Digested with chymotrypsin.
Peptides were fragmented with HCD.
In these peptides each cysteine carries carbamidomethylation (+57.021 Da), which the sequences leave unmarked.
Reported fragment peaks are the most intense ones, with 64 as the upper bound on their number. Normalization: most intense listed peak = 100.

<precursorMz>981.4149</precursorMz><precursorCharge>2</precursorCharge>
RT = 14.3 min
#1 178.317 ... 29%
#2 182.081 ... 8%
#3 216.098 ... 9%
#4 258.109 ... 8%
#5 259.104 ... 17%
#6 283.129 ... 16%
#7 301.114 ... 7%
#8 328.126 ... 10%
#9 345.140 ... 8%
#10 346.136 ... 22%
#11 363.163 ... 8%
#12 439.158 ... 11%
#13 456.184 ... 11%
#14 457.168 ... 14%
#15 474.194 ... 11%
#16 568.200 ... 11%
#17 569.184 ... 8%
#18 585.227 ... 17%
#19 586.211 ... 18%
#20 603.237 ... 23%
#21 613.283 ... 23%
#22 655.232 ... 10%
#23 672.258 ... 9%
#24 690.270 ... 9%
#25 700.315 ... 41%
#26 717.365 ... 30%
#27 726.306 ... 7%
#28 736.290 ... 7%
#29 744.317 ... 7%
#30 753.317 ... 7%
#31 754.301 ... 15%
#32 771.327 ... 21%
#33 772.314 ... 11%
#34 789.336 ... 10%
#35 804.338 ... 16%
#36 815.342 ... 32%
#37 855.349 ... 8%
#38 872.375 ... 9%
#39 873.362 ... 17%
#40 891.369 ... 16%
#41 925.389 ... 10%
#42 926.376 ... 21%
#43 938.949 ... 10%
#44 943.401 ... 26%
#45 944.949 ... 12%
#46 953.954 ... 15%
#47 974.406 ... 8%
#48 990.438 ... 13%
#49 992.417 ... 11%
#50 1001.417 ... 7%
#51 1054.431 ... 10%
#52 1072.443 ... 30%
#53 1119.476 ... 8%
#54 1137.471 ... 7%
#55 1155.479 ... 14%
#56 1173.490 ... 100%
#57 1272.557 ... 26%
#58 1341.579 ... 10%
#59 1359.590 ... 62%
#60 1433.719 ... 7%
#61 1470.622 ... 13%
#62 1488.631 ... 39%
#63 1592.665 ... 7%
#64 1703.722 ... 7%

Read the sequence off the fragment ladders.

Taking the precursor at m/z 981.4149 with its charge of 2+, we get a neutral mass of 1960.815 Da.

In the y series, reading runs from the C-terminus and begins at water plus a proton (19.018):
y1 182.081: +163.063 = Y
y2 283.129: +101.048 = T
y(n) 613.283: +330.154 = a gap, not read here
y(n) 700.315: +87.032 = S
y(n) 815.342: +115.027 = D
y(n) 943.401: +128.059 = Q
y(n) 1072.443: +129.042 = E
y(n) 1173.490: +101.047 = T
y(n) 1272.557: +99.067 = V
y(n) 1359.590: +87.033 = S
y(n) 1488.631: +129.041 = E
y(n) 1703.722: +215.091 = a gap consistent with N + T, or Q + S
Intact peptide (MH+) less the final y ion: 258.10 = a gap consistent with E + E

Here is the b series, read from the N-terminus and starting from a proton (1.007):
b(n) 259.104: +258.097 = a gap consistent with E + E
b(n) 346.136: +87.032 = S
b(n) 474.194: +128.058 = Q
b(n) 603.237: +129.043 = E
b(n) 690.270: +87.033 = S
b(n) 789.336: +99.066 = V
b(n) 1592.665: +803.329 = a gap, not read here
Gap between the last b ion and the whole peptide (MH+, less water): 351.15 = a gap, not read here

b 1592.665 plus y 613.283 differs from the neutral mass plus two protons by 243.12 = a gap consistent with D + K, or G + W, or R + S
b 1592.665 plus y 283.129 differs from the neutral mass plus two protons by 87.04 = S

Putting the steps together: {258.097}SQESVTEQDS{243.12}STY. This is not a full sequence.

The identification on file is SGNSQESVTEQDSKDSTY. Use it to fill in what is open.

258.097: SGN, 258.096 by calculation
243.12: KD, 243.122 by calculation
The whole peptide comes to 1960.813 Da, against 1960.815 measured.

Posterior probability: 0.99
Fragment assignments: [(182.081, "y1"), (283.129, "y2"), (613.283, "y5"), (700.315, "y6"), (815.342, "y7"), (943.401, "y8"), (1072.443, "y9"), (1173.490, "y10"), (1272.557, "y11"), (1359.590, "y12"), (1488.631, "y13"), (1703.722, "y15"), (259.104, "b3"), (346.136, "b4"), (474.194, "b5"), (603.237, "b6"), (690.270, "b7"), (789.336, "b8"), (1592.665, "b15"), (925.389, "y8-18"), (926.376, "y8-17"), (1054.431, "y9-18"), (1155.479, "y10-18"), (1341.579, "y12-18"), (1470.622, "y13-18"), (328.126, "b4-18"), (456.184, "b5-18"), (457.168, "b5-17"), (585.227, "b6-18"), (586.211, "b6-17"), (672.258, "b7-18"), (771.327, "b8-18"), (772.314, "b8-17"), (872.375, "b9-18"), (873.362, "b9-17"), (1001.417, "b10-18"), (216.098, "internal-SQ"), (258.109, "internal-QE"), (345.140, "internal-SQE")]